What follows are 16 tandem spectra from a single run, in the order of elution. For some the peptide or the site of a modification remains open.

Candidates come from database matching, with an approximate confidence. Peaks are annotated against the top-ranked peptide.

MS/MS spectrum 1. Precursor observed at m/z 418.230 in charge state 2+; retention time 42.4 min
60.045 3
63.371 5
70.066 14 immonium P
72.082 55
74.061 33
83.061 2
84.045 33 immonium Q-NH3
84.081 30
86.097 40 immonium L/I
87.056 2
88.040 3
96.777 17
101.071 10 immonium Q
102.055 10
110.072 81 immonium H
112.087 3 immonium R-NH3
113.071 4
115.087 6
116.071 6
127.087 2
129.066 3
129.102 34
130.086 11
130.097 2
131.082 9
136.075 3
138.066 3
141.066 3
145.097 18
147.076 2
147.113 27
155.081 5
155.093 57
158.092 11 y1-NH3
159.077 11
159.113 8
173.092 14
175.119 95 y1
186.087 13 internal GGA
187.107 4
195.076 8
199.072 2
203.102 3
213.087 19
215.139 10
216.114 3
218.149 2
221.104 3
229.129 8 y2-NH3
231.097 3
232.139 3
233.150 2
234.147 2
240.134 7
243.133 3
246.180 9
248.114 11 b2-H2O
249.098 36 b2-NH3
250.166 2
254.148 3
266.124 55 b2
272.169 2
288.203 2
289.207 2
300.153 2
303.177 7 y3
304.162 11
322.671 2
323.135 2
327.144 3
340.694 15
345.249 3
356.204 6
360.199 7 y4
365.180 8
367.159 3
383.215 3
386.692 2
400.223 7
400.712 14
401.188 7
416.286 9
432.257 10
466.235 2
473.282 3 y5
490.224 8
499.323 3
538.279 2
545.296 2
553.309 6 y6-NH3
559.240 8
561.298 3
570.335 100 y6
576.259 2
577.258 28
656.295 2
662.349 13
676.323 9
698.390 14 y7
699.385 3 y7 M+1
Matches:
1. HQPLGGAR: near certain
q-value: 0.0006; Specificity: one end was not made by the enzyme

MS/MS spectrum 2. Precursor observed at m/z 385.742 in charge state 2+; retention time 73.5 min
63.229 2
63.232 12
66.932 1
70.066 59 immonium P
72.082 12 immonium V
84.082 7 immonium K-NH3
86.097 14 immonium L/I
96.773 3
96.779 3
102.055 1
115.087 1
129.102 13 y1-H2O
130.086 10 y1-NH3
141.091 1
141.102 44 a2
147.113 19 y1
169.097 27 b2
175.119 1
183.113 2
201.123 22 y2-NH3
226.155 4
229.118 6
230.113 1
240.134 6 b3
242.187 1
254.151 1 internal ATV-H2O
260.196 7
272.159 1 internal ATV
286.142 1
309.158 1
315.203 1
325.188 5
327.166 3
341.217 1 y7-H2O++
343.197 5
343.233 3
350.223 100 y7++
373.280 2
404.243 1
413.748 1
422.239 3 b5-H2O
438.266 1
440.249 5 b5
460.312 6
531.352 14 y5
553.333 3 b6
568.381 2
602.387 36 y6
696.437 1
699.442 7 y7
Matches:
1. APATVLAK: near certain
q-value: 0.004; Specificity: one end was not made by the enzyme

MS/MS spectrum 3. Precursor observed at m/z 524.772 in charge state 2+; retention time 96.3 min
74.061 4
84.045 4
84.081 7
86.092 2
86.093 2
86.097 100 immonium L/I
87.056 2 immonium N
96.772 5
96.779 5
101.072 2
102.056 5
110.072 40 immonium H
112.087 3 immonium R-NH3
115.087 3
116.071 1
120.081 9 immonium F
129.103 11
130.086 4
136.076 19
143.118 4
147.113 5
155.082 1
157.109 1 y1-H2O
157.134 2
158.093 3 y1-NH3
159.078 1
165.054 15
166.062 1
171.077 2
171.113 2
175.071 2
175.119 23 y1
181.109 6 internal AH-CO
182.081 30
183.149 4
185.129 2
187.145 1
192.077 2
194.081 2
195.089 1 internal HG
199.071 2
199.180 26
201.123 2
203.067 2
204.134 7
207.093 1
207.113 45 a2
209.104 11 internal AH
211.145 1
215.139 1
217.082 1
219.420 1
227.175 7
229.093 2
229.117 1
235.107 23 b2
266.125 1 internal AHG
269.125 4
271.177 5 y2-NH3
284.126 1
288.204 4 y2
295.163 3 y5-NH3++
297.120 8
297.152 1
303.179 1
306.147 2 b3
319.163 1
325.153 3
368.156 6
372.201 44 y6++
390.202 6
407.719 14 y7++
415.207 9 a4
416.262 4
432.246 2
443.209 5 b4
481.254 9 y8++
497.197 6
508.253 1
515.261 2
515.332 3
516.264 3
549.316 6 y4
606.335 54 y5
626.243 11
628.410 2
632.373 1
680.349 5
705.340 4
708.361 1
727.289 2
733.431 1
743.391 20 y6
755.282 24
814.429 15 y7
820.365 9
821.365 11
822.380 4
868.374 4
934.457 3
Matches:
1. SFAHGFNIR: near certain
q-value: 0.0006; Specificity: one end was not made by the enzyme

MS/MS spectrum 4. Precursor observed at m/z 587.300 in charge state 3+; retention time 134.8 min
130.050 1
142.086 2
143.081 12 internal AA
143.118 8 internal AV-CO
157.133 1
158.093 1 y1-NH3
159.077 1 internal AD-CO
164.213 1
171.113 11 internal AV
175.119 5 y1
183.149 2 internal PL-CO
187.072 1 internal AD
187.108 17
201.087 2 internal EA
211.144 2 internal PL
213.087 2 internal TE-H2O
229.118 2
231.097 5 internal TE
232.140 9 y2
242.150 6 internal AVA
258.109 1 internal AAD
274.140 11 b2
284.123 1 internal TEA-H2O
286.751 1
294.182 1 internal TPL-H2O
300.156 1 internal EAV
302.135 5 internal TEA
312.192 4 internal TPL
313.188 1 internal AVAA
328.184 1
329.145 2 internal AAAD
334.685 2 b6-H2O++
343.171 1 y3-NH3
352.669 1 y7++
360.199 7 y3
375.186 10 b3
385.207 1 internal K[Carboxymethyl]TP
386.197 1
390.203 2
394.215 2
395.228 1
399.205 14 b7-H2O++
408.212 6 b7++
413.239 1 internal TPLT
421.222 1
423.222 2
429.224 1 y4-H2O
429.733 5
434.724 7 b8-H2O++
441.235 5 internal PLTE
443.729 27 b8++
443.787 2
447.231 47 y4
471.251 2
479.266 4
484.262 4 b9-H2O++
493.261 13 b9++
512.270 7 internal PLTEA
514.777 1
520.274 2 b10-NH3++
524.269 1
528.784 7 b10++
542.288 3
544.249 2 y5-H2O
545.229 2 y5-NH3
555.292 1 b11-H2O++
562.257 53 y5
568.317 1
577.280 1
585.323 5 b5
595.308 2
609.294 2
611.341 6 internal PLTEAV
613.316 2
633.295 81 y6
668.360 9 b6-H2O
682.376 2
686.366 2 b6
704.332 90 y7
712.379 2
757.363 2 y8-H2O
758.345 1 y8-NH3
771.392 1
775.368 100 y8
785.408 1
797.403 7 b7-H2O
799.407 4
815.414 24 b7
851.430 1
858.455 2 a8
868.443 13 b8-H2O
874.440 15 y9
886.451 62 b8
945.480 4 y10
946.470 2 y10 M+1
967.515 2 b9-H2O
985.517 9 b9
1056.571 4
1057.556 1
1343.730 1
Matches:
1. SK[Carboxymethyl]TPLTEAVAAADSQGR: likely

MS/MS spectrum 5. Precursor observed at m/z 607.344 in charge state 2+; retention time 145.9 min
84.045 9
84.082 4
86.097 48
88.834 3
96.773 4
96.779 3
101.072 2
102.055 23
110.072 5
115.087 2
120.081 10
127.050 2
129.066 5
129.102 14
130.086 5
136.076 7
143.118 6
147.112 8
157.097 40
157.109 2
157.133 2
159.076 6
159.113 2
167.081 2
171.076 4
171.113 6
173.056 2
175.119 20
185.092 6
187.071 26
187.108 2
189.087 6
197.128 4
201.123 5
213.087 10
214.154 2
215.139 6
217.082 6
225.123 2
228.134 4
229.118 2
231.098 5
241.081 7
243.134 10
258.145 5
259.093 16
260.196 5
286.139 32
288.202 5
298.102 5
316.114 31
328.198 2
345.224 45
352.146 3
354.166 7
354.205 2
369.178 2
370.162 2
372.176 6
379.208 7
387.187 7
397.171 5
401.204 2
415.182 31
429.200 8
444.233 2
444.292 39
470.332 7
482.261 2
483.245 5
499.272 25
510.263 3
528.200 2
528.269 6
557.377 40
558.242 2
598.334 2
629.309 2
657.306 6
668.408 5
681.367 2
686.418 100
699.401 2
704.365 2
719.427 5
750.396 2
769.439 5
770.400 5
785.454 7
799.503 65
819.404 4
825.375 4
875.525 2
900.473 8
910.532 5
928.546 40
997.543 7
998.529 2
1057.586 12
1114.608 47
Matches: no reliable match

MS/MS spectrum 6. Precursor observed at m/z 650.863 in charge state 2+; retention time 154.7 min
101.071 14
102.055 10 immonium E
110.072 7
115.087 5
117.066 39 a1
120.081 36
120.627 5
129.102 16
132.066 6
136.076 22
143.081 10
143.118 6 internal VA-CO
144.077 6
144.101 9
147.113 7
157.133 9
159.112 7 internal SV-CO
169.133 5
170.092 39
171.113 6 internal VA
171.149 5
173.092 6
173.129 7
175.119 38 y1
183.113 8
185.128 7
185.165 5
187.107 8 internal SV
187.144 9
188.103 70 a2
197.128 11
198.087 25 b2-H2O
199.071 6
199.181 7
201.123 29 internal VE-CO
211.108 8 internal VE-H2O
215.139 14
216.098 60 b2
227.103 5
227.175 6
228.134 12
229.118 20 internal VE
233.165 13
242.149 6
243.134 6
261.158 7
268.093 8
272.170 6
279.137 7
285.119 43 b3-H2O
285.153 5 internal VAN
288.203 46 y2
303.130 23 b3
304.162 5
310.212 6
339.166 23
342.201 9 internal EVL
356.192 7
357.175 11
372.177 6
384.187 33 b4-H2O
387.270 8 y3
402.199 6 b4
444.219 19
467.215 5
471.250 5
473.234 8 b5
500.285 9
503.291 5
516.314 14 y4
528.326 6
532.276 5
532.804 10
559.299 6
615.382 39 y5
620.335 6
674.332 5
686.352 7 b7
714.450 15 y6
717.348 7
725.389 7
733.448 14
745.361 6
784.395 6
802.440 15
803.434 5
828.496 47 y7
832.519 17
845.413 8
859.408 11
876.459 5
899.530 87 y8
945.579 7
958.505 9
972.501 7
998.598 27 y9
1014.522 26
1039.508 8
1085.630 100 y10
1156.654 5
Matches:
1. [Carbamidomethyl]-SASVANVVEVLR: likely

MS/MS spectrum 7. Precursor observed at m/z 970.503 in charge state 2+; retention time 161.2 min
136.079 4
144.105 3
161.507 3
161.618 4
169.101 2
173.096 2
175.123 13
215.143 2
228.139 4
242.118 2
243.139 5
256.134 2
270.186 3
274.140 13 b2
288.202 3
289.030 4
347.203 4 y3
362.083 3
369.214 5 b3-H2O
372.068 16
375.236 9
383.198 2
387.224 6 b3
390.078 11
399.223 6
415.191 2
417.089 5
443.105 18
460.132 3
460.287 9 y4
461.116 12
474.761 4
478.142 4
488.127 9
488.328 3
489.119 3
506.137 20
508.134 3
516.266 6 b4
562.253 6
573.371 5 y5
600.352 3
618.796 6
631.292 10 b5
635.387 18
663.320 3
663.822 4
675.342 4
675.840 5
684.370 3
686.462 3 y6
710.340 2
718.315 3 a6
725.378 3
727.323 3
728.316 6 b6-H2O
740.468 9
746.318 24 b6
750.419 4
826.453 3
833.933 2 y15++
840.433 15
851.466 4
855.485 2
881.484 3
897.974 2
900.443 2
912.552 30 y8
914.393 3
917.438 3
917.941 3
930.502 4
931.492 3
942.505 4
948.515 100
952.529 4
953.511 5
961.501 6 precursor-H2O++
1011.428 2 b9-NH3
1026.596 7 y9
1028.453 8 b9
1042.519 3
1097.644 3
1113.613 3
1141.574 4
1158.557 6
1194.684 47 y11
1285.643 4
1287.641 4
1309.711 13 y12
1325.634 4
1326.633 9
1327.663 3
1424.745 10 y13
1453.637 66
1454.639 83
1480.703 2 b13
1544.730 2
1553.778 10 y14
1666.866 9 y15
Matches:
1. SK[Carboxymethyl]LEDDPANPELILTAR: likely

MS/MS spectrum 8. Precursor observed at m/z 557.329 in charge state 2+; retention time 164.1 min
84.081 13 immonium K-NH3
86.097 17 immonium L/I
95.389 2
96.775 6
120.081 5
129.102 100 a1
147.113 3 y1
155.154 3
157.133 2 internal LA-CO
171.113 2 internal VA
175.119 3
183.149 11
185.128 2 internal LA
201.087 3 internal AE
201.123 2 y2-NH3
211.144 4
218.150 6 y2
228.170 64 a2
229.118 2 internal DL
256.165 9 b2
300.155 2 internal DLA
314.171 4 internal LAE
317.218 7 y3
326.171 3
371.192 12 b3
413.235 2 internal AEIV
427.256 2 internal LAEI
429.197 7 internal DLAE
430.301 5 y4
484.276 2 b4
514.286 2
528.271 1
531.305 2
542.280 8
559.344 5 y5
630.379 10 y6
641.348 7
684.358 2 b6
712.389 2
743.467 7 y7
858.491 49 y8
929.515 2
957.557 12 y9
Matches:
1. [Carbamidomethyl]-VVDLAEIVAK: very likely
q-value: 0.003

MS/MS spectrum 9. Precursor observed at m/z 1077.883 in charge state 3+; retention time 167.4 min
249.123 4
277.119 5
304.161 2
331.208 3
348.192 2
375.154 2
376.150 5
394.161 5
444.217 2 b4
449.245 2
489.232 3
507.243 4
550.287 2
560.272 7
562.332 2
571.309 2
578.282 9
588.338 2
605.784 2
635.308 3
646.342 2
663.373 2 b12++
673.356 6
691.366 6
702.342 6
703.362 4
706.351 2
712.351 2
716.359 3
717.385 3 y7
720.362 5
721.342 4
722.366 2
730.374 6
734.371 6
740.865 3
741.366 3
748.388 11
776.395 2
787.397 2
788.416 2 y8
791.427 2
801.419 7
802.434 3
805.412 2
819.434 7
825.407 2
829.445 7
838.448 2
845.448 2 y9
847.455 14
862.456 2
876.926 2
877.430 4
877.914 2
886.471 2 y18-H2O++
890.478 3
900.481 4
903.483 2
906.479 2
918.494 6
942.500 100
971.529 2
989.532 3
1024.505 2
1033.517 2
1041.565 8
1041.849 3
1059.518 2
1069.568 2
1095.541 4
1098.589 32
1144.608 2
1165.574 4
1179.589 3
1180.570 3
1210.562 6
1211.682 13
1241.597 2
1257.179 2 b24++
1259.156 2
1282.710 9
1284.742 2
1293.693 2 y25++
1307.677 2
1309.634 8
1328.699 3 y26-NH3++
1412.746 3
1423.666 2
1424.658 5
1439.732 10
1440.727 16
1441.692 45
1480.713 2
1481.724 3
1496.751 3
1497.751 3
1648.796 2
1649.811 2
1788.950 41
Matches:
1. LDQSISLDIPDKDLEITTSRSGGAGGQNVN[Deamidated]K at M+2: long shot
2. LDQSISLDIPDKDLEITTSRSGGAGGQN[Deamidated]VNK at M+2: long shot
3. LDQSISLDIPDKDLEITTSRSGGAGGQNVNK at M+3: long shot
4. LDQSISLDIPDKDLEITTSRSGGAGGQ[Deamidated]NVNK at M+2: long shot

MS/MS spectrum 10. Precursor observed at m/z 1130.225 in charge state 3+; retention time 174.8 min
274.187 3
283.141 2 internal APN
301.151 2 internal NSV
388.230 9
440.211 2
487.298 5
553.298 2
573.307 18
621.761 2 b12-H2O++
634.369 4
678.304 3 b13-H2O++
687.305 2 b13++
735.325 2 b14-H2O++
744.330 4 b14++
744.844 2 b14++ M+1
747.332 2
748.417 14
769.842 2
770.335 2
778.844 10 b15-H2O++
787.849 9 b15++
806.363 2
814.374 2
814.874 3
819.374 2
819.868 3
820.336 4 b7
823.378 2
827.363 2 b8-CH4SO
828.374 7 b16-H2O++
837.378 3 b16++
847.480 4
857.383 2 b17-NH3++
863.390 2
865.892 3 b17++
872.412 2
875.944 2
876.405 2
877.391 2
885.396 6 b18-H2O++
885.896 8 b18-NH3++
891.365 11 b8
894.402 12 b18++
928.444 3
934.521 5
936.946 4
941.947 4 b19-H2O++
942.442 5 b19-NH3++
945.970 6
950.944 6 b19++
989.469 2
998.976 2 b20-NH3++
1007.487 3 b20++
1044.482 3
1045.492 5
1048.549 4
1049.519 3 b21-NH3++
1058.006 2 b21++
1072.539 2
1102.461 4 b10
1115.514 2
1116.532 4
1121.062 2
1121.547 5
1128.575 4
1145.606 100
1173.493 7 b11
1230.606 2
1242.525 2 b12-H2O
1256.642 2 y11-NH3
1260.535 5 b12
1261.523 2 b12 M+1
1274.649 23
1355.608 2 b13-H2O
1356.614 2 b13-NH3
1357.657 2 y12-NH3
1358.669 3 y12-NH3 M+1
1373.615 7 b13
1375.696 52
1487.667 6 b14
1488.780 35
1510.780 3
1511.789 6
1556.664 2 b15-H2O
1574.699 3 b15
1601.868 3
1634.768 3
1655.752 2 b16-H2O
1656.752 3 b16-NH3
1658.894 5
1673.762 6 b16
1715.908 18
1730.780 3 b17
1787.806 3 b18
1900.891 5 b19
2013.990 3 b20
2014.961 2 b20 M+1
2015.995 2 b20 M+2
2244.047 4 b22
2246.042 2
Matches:
1. AAEYM[Oxidation]THAPNASINSVGGIITEPN[Deamidated]AVNFVNLR at M+1: long shot
2. AAEYM[Oxidation]THAPNASINSVGGIITEPNAVN[Deamidated]FVNLR at M+1: long shot
3. AAEYM[Oxidation]THAPNASINSVGGIITEPNAVNFVN[Deamidated]LR at M+1: long shot

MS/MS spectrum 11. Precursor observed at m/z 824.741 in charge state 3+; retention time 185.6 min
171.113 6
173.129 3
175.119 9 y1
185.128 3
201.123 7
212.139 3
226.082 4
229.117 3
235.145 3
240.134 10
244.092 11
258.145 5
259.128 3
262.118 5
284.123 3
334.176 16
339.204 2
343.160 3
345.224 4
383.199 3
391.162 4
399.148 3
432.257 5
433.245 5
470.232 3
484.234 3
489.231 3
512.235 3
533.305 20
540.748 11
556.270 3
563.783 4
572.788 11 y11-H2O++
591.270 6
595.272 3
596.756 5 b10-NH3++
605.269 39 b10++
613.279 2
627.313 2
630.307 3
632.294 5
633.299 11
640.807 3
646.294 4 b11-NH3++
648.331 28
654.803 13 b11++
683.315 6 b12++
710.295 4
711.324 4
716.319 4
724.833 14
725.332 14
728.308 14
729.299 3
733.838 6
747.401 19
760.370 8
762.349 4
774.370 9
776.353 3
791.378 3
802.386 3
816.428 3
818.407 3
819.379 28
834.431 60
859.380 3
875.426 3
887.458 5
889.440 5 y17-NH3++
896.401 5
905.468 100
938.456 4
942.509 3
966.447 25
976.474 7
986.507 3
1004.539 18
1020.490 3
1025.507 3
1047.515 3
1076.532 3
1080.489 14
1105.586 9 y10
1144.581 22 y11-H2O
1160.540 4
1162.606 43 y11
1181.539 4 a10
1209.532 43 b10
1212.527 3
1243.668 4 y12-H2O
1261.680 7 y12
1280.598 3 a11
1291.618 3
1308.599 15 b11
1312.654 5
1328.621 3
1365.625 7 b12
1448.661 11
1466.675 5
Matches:
1. DFREQFGSQNVGLMTGDLSVNR at M+2: toss-up

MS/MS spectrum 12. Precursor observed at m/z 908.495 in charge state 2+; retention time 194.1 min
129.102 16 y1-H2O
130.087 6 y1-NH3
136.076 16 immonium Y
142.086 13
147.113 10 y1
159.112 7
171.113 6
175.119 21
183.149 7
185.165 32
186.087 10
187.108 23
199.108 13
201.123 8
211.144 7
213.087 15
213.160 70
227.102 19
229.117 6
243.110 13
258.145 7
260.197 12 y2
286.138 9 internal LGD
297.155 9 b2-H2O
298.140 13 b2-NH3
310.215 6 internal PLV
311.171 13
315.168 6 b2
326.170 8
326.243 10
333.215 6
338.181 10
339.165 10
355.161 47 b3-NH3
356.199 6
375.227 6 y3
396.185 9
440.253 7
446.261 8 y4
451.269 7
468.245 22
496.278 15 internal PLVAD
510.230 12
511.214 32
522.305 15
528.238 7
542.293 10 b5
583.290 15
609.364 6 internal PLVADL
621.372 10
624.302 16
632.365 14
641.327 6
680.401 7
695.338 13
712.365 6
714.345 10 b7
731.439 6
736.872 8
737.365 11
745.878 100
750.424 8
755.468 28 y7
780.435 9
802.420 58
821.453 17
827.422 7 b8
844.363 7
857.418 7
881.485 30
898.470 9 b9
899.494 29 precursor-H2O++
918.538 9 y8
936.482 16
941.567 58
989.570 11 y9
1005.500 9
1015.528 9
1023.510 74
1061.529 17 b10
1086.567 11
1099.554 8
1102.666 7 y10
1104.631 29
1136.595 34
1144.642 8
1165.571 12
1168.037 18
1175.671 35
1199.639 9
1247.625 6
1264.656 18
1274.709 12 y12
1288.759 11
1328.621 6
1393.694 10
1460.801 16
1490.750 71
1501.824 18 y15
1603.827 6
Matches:
1. KE[Carbamidomethyl]GGLGDLAYPLVADLK: toss-up
2. K[Carbamidomethyl]EGGLGDLAYPLVADLK: long shot
3. [Carbamidomethyl]-KEGGLGDLAYPLVADLK: long shot

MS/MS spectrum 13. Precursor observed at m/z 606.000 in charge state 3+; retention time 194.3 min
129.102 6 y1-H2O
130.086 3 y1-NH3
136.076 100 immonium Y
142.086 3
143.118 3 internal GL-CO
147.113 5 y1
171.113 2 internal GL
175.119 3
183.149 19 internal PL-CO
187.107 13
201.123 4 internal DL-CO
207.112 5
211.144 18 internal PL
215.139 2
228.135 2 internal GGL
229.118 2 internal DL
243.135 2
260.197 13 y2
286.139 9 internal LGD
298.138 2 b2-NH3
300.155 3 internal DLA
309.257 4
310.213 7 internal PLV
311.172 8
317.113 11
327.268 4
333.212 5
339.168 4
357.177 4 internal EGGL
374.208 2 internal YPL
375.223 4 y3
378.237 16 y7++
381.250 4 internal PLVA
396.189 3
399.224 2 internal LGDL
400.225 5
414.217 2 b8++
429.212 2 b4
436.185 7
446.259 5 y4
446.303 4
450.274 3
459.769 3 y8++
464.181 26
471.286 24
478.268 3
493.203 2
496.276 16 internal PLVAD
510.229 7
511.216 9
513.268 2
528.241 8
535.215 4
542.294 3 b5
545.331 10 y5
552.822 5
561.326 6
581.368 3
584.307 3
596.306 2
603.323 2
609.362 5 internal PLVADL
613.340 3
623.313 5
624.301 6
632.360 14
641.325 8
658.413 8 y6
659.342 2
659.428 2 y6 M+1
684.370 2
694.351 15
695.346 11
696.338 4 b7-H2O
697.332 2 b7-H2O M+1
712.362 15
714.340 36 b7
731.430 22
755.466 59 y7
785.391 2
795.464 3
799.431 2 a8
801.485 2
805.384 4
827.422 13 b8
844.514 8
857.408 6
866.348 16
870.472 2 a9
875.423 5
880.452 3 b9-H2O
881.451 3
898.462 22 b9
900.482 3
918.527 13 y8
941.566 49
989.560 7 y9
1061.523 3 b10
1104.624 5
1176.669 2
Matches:
1. [Carbamidomethyl]-KEGGLGDLAYPLVADLK: toss-up
2. KE[Carbamidomethyl]GGLGDLAYPLVADLK: long shot
3. K[Carbamidomethyl]EGGLGDLAYPLVADLK: long shot

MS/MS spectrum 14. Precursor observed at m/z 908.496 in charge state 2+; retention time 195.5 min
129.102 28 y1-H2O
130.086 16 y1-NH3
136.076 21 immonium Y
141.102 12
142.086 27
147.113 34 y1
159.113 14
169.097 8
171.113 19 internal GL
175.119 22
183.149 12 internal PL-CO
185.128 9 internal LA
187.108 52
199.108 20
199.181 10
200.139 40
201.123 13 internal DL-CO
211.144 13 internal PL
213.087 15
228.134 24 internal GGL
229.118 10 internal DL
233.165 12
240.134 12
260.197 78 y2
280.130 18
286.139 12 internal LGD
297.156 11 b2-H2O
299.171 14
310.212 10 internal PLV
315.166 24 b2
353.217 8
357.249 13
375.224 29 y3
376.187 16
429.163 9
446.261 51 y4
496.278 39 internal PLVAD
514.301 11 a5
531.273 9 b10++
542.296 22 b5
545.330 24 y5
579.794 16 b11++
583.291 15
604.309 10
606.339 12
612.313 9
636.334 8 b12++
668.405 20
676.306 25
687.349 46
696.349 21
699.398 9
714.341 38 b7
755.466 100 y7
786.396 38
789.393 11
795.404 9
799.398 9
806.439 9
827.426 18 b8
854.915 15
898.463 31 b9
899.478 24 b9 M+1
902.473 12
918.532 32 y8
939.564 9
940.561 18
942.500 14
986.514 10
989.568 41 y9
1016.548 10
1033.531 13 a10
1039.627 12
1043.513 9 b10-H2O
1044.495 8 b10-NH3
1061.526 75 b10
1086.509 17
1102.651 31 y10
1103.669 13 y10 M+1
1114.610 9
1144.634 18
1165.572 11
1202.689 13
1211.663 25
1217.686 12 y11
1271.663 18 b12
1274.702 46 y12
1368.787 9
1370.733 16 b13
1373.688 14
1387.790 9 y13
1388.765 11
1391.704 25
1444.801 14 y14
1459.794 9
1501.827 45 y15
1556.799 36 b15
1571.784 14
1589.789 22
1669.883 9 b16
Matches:
1. KE[Carbamidomethyl]GGLGDLAYPLVADLK: long shot
2. K[Carbamidomethyl]EGGLGDLAYPLVADLK: long shot
3. [Carbamidomethyl]-KEGGLGDLAYPLVADLK: long shot

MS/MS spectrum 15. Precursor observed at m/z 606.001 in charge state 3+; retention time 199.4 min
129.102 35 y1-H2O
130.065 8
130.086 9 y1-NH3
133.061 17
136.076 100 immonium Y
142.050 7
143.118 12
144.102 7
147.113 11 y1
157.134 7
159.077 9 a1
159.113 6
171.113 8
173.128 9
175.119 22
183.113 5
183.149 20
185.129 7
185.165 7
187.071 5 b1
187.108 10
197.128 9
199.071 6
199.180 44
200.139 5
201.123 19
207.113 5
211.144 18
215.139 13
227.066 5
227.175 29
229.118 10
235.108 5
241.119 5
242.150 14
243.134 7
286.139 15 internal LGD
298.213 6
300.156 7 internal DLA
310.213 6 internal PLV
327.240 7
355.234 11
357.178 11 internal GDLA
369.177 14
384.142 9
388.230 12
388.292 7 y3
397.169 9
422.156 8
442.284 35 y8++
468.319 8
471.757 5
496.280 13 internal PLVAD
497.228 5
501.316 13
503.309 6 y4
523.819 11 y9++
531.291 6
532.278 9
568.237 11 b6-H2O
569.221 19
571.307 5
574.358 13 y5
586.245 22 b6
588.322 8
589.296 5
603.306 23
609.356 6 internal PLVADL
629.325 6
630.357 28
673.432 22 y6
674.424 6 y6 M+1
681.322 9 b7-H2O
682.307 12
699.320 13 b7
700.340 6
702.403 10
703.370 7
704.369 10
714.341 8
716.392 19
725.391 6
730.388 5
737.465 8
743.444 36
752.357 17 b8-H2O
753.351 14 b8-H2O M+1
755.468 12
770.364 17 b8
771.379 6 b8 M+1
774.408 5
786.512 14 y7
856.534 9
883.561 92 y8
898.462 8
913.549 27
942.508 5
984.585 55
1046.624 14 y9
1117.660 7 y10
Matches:
1. [Carbamidomethyl]-EGGLGDLAYPLVADLKK: toss-up
2. EGGLGD[Carbamidomethyl]LAYPLVADLKK: long shot

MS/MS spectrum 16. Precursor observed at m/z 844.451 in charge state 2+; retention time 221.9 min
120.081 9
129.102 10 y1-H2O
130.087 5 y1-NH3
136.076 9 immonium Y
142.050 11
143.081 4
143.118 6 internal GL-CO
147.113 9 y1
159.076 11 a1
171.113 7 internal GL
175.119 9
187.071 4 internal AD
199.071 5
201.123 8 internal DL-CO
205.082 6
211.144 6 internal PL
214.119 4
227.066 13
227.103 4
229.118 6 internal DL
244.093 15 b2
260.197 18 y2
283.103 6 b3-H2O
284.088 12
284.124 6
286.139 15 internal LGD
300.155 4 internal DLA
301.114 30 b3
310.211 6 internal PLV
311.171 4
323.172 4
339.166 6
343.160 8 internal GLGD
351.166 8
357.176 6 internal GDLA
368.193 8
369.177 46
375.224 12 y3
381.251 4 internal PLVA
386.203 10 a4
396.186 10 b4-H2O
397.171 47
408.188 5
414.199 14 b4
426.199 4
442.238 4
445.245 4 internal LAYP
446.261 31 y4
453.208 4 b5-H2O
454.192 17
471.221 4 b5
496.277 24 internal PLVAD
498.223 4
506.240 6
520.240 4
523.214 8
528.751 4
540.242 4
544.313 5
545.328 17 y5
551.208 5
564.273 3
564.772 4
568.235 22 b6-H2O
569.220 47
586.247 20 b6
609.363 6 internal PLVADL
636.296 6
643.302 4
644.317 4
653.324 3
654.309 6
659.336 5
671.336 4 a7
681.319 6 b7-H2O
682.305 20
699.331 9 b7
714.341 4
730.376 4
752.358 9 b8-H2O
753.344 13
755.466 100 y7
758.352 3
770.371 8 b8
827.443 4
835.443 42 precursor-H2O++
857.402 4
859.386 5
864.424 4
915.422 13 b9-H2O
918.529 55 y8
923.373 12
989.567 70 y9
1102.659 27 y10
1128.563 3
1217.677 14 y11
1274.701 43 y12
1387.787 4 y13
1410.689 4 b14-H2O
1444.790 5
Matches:
1. E[Carbamidomethyl]GGLGDLAYPLVADLK: toss-up
2. [Carbamidomethyl]-EGGLGDLAYPLVADLK: long shot

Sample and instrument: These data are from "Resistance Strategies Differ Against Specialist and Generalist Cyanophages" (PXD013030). Sample conditions: organism: Synechococcus; treatment: cyanophage infection. Protease: trypsin. The mass spectrometer used was Q Exactive, with HCD as the fragmentation method.